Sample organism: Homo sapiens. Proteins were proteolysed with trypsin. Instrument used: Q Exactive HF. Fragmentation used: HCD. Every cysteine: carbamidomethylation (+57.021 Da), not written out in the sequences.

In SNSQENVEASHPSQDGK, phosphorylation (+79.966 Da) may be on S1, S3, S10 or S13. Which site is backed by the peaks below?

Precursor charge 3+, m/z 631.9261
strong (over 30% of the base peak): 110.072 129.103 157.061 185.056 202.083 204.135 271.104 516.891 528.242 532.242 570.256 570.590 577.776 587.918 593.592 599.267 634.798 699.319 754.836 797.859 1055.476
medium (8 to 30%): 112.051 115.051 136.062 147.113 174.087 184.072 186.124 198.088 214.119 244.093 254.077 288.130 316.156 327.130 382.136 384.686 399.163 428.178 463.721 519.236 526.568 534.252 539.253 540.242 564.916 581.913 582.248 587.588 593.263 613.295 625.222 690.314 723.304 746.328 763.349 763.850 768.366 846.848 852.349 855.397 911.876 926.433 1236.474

S3 accounts for b2 at 202.083 and y15^2+ at 846.848, which S1 cannot do. The fragment evidence, y10^2+ at 528.242, y12^2+ at 634.798 and y13^2+ at 699.319, agrees with S3 but not with S10. There is a fit between y10^2+ at 528.242, y12^2+ at 634.798 and y13^2+ at 699.319 and S3, and none between y10^2+ at 528.242, y12^2+ at 634.798 and y13^2+ at 699.319 and S13. The site turns out to be S3: SNS(+79.97)QENVEASHPSQDGK.

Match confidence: 0.99
Ions assigned:
204.135,y2
202.083,b2
699.319,y13^2+
634.798,y12^2+
797.859,y15-H3PO4^2+
110.072,immonium H
528.242,y10^2+
185.056,b2-NH3
271.104,b3-H3PO4
599.267,p-H3PO4^3+
129.103,y1-H2O
1055.476,y10
754.836,y14-NH3^2+
577.776,y11^2+
926.433,y9
855.397,y8
428.178,internal-PSQD
463.721,y9^2+
186.124,y2-H2O
690.314,y13-H2O^2+
519.236,y10-H2O^2+
763.850,y14^2+ 13C
384.686,y7^2+
768.366,y7
174.087,a2
763.349,y14^2+
534.252,y5
147.113,y1
846.848,y15^2+
613.295,y6-H2O
399.163,b4-H3PO4
184.072,b2-H2O
316.156,y6^2+
244.093,internal-EN
214.119,internal-NV